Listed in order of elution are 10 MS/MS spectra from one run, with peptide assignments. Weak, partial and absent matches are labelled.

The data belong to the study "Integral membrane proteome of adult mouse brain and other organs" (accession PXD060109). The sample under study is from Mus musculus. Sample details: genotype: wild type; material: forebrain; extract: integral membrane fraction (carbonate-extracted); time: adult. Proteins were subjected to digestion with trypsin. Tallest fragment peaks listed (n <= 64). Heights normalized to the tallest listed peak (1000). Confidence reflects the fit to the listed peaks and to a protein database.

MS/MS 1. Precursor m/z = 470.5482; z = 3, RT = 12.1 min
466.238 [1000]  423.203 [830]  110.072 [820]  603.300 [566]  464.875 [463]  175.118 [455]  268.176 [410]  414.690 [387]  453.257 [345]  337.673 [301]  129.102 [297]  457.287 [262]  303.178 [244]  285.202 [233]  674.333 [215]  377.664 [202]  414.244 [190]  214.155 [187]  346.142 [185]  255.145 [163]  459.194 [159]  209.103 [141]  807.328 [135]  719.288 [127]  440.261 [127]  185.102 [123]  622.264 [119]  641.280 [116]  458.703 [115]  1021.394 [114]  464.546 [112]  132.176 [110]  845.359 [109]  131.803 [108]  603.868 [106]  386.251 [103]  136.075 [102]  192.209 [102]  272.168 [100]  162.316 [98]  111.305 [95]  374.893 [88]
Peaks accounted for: y3 at 466.238, y7(2+) at 423.203, immonium H at 110.072, y4 at 603.300, precursor-NH3(3+) at 464.875, y1 at 175.118, b2-NH3 at 268.176, y7-NH3(2+) at 414.690, y5(2+) at 337.673, y2 at 303.178, b2 at 285.202, y5 at 674.333, b3 at 414.244, int AH at 209.103, b7 at 807.328, b6-NH3 at 719.288, b5 at 622.264, y10(2+) at 641.280, precursor-H2O(3+) at 464.546, a3 at 386.251, immonium Y at 136.075
Best match: KREC(+47.98)GNAHYQR 90%
Formula: C55H88N22O20S; Intensity explained: 69%; Cleavages seen: 10 of 10

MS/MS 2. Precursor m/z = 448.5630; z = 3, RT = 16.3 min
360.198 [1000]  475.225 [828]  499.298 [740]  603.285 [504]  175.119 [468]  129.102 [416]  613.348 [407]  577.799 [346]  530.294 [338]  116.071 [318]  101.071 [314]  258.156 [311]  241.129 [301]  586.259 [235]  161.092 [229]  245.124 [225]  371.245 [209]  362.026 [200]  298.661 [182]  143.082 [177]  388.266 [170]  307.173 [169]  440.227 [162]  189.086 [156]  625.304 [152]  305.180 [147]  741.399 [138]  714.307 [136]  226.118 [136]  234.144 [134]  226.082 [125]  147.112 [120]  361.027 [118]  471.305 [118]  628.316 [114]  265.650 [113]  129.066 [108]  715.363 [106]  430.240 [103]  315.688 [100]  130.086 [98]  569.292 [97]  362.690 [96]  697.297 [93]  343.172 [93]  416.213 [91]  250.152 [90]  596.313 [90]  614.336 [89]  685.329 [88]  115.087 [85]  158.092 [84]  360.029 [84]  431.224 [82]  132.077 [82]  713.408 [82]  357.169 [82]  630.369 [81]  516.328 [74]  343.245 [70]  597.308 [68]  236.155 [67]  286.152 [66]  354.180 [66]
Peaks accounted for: y3 at 360.198, y4 at 475.225, b4 at 499.298, y5 at 603.285, y1 at 175.119, immonium Q at 101.071, b2 at 258.156, b2-NH3 at 241.129, y5-NH3 at 586.259, b5-NH3(2+) at 298.661, b5(2+) at 307.173, b6 at 741.399, a4 at 471.305, b6-NH3(2+) at 362.690, y3-NH3 at 343.172, b4(2+) at 250.152, b5-NH3 at 596.313, y1-NH3 at 158.092, a6 at 713.408, a3 at 343.245, y2-NH3 at 286.152
Best match: TRLQNQQN(+0.98)GQR 99%
Formula: C52H90N22O20; Intensity explained: 48%; Cleavages seen: 7 of 10

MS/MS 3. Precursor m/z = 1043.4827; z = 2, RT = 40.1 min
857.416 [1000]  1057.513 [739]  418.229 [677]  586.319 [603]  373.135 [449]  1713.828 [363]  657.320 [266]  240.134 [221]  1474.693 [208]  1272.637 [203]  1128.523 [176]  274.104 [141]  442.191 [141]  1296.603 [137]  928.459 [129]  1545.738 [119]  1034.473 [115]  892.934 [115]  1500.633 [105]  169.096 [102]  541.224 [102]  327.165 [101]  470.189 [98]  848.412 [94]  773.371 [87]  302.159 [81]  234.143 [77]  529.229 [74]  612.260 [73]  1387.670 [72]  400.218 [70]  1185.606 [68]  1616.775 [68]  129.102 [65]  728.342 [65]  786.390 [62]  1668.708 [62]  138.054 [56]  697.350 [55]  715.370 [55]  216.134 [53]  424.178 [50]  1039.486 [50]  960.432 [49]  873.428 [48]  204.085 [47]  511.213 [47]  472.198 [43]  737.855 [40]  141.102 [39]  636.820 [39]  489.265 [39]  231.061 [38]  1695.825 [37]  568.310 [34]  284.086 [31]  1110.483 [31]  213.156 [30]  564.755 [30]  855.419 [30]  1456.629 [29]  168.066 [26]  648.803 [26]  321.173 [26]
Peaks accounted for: y18(2+) at 857.416, y11 at 1057.513, y4 at 418.229, y6 at 586.319, b4 at 373.135, y18 at 1713.828, int AAP at 240.134, y15 at 1474.693, y13 at 1272.637, a3 at 274.104, a5 at 442.191, y20(2+) at 928.459, y16 at 1545.738, precursor-H2O(2+) at 1034.473, y19(2+) at 892.934, b16 at 1500.633, int AP at 169.096, b6 at 541.224, int PAAS at 327.165, b5 at 470.189, y18-H2O(2+) at 848.412, y16(2+) at 773.371, y2 at 234.143, b7 at 612.260, y14 at 1387.670, y4-H2O at 400.218, y12 at 1185.606, y17 at 1616.775, y1-H2O at 129.102, y8 at 786.390, b18 at 1668.708, y7-H2O at 697.350, y7 at 715.370, y2-H2O at 216.134, y9 at 873.428, y15(2+) at 737.855, int AP-CO at 141.102, y13(2+) at 636.820, y5 at 489.265, b2 at 231.061, y18-H2O at 1695.825, y6-H2O at 568.310, b3-H2O at 284.086, y9-H2O at 855.419, y3 at 321.173
Best match: (+27.99)-SDAAPAASDSKPSSAEPAPSSK 75%; else S(+27.99)DAAPAASDSKPSSAEPAPSSK 10%

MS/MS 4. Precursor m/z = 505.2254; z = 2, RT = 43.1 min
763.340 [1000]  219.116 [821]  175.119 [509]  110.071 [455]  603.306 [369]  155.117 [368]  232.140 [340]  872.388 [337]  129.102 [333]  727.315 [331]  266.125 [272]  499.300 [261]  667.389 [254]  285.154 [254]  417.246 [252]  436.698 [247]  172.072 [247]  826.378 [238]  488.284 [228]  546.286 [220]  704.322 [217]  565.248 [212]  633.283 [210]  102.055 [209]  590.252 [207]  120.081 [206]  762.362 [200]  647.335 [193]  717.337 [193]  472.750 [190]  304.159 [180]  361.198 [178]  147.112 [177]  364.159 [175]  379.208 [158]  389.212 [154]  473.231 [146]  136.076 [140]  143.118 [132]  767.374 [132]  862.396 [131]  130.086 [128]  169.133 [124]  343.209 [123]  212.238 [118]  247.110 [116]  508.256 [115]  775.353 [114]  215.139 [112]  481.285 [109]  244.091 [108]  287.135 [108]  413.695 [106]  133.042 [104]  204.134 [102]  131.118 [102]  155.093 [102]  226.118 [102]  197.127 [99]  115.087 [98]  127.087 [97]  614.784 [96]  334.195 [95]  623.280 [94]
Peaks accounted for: y6 at 763.340, a2 at 219.116, y1 at 175.119, y5 at 603.306, y4 at 488.284, y3 at 389.212, y7 at 862.396, b2 at 247.110, immonium C(cam) at 133.042
Best match: M(+15.99)VC(+57.02)DVVS(+27.99)R 85%; else none of these 15%
Formula: C39H68N12O15S2; Intensity explained: 25%; Cleavages seen: 6 of 7

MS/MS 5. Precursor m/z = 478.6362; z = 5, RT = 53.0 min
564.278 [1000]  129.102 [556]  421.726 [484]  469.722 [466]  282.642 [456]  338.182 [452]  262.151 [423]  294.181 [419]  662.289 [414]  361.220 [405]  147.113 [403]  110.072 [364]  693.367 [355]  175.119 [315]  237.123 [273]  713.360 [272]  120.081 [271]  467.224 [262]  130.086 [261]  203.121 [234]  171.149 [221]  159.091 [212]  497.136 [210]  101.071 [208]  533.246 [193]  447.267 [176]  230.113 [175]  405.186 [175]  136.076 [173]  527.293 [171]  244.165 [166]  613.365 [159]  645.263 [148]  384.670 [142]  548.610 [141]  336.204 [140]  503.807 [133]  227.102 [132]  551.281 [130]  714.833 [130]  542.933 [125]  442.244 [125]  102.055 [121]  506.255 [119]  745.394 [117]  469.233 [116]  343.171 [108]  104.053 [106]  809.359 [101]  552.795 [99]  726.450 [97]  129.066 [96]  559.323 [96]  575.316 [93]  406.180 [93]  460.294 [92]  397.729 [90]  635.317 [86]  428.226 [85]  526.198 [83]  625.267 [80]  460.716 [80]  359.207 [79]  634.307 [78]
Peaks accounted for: y4 at 564.278, y4(2+) at 282.642, y2 at 338.182, immonium H at 110.072, y1 at 175.119, y3 at 467.224, a2 at 171.149, immonium Q at 101.071, immonium Y at 136.076, b3 at 336.204, b14(3+) at 542.933, b7(2+) at 442.244, immonium E at 102.055, y5 at 635.317
Best match: VVHLYRN(+0.98)GKDQDAEQAPEYR 65%; else VVHLYRNGKDQDAEQ(+0.98)APEYR 10%; else none of these 25%

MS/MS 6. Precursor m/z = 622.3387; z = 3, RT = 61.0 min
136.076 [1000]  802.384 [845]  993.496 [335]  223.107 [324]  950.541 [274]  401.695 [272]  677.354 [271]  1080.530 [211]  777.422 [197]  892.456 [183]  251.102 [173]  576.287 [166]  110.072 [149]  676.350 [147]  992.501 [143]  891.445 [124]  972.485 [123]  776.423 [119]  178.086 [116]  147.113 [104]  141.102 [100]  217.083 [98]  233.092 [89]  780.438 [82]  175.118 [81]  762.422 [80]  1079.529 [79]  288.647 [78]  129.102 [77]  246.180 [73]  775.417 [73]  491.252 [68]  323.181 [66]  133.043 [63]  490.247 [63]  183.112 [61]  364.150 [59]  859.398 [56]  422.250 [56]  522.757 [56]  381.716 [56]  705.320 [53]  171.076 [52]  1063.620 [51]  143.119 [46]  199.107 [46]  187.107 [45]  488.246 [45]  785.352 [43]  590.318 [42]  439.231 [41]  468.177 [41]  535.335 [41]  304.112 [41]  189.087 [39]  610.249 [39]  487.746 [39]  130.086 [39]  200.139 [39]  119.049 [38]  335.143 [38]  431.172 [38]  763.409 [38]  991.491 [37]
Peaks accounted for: immonium Y at 136.076, y6 at 802.384, b9 at 950.541, y6(2+) at 401.695, y4 at 576.287, immonium H at 110.072, y8 at 972.485, b7 at 780.438, y1 at 175.118, b7-H2O at 762.422, y4(2+) at 288.647, b2 at 323.181, b3 at 422.250, b7-H2O(2+) at 381.716, y5 at 705.320, b10 at 1063.620, y6-NH3 at 785.352, y3 at 439.231, b4 at 535.335, b7-NH3 at 763.409
Best match: KH(+57.02)VLSGTLGIPEHTYR 65%; else (+57.02)-KHVLSGTLGIPEHTYR 5%; else none of these 30%

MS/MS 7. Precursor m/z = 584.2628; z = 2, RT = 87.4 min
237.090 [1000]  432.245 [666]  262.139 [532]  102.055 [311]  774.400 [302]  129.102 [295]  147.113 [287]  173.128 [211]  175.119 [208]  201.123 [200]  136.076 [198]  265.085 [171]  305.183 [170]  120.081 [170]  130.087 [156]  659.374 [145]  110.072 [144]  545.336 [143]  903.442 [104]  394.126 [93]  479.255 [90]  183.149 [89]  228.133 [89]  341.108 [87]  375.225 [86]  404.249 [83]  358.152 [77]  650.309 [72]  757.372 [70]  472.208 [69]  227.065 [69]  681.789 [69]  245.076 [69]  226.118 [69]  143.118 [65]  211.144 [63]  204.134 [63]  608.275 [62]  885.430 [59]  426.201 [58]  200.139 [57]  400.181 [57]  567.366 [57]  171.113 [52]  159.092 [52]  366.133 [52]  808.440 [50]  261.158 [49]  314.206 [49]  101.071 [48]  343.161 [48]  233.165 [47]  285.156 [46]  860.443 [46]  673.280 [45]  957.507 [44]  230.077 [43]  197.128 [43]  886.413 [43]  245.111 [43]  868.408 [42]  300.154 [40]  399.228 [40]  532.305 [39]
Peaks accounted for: a2 at 237.090, y4 at 432.245, y2 at 262.139, immonium E at 102.055, y7 at 774.400, y1-H2O at 129.102, y1 at 147.113, b2 at 265.085, y1-NH3 at 130.087, y6 at 659.374, y8 at 903.442, b3 at 394.126, int NL at 228.133, y3 at 375.225, y7-NH3 at 757.372, int ED-H2O at 227.065, int ED at 245.076, int LG-CO at 143.118, y8-H2O at 885.430, int NL-CO at 200.139, int DNLG at 400.181, int LG at 171.113, a3 at 366.133, int DNL at 343.161, int NLG at 285.156, int DN at 230.077, y8-NH3 at 886.413, y2-NH3 at 245.111
Best match: C(+47.98)LEDNLGIDK 85%; else none of these 15%
Formula: C46H78N12O21S; Intensity explained: 62%; Cleavages seen: 7 of 9

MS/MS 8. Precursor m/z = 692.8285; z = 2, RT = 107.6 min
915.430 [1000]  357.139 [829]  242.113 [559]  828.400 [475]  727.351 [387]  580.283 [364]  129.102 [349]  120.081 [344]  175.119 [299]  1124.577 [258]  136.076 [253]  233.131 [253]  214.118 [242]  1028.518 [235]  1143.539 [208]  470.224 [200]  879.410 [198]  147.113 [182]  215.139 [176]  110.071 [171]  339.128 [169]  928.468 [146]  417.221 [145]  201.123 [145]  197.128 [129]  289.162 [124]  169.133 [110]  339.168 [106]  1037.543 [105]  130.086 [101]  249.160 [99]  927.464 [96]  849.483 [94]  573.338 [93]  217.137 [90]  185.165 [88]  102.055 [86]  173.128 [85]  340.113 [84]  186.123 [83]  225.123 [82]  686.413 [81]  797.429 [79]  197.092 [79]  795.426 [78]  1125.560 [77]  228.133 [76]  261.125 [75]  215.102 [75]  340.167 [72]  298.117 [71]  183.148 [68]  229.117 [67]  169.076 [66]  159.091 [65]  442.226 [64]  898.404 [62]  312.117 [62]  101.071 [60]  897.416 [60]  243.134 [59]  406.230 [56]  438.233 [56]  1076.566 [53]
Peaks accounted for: y7 at 915.430, b3 at 357.139, b2 at 242.113, y6 at 828.400, y5 at 727.351, y4 at 580.283, immonium F at 120.081, y1 at 175.119, immonium Y at 136.076, a2 at 214.118, y8 at 1028.518, y9 at 1143.539, b4 at 470.224, b3-H2O at 339.128, y3 at 417.221, int LS at 201.123, y2 at 289.162, int LS-CO at 173.128, b3-NH3 at 340.113, int VD at 215.102, int DL at 229.117, a4 at 442.226, y7-NH3 at 898.404, immonium Q at 101.071, y7-H2O at 897.416
Best match: (+27.99)-NVDLSTFYQNR 85%; else none of these 15%
Formula: C60H89N17O21; Intensity explained: 60%; Cleavages seen: 9 of 10

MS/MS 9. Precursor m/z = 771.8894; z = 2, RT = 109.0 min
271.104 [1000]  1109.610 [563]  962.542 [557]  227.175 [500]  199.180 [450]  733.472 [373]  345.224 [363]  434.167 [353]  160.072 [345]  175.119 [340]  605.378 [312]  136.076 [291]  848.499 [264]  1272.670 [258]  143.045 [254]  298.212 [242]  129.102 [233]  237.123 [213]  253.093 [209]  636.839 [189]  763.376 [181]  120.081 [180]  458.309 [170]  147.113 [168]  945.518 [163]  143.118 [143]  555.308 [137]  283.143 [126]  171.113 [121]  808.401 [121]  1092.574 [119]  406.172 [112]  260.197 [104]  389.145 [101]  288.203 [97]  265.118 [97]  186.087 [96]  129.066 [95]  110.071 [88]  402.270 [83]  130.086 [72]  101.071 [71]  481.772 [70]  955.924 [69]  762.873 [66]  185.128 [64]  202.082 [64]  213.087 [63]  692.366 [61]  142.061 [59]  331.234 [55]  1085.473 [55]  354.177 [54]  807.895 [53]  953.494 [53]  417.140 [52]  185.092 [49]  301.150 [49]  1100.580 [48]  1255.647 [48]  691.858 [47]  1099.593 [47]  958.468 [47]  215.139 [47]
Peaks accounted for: b3 at 271.104, y9 at 1109.610, y8 at 962.542, y6 at 733.472, y3 at 345.224, b4 at 434.167, y1 at 175.119, y5 at 605.378, immonium Y at 136.076, y7 at 848.499, y10 at 1272.670, b2 at 143.045, b3-H2O at 253.093, y10(2+) at 636.839, precursor-NH3(2+) at 763.376, immonium F at 120.081, y4 at 458.309, y8-NH3 at 945.518, int IG-CO at 143.118, y9(2+) at 555.308, int IG at 171.113, y9-NH3 at 1092.574, a4 at 406.172, y2 at 288.203, int GQ at 186.087, immonium Q at 101.071, y8(2+) at 481.772, y11-H2O(2+)+i at 692.366, b9 at 1085.473, b4-NH3 at 417.140, y10-NH3 at 1255.647, y11-H2O(2+) at 691.858
Best match: (+27.99)-GGQYFNDKFIGLR 85%; else none of these 15%
Formula: C71H103N19O20; Intensity explained: 65%; Cleavages seen: 11 of 12

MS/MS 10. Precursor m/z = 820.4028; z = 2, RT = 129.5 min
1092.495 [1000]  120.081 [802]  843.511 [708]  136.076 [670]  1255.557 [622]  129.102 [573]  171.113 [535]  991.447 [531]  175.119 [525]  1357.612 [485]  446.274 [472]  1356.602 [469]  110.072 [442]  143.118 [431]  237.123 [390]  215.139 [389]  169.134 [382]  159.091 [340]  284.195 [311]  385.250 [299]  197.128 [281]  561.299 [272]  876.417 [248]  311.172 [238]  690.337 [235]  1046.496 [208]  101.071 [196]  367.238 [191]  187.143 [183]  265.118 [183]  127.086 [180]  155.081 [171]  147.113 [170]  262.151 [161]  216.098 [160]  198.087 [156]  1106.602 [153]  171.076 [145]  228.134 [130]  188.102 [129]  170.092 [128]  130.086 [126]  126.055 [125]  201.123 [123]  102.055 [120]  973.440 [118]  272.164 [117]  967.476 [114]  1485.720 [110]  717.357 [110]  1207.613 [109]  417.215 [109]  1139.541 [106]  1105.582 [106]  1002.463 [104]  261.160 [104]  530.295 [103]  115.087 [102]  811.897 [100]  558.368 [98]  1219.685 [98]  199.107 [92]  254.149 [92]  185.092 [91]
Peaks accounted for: y9 at 1092.495, immonium Y at 136.076, y10 at 1255.557, b2 at 171.113, y8 at 991.447, y1 at 175.119, y11+i at 1357.612, y4 at 446.274, y11 at 1356.602, a2 at 143.118, int TY-CO at 237.123, int LT at 215.139, immonium W at 159.091, b3 at 284.195, b4 at 385.250, int LT-H2O at 197.128, y5 at 561.299, y7 at 876.417, y6 at 690.337, b4-H2O at 367.238, int LT-CO at 187.143, int TY at 265.118, y2 at 262.151, int LS at 201.123, immonium E at 102.055, y8-H2O at 973.440, b5-H2O at 530.295, precursor-NH3(2+) at 811.897
Best match: GLLTYTS(+27.99)WEDALSR 90%
Formula: C73H110N18O25; Intensity explained: 58%; Cleavages seen: 11 of 13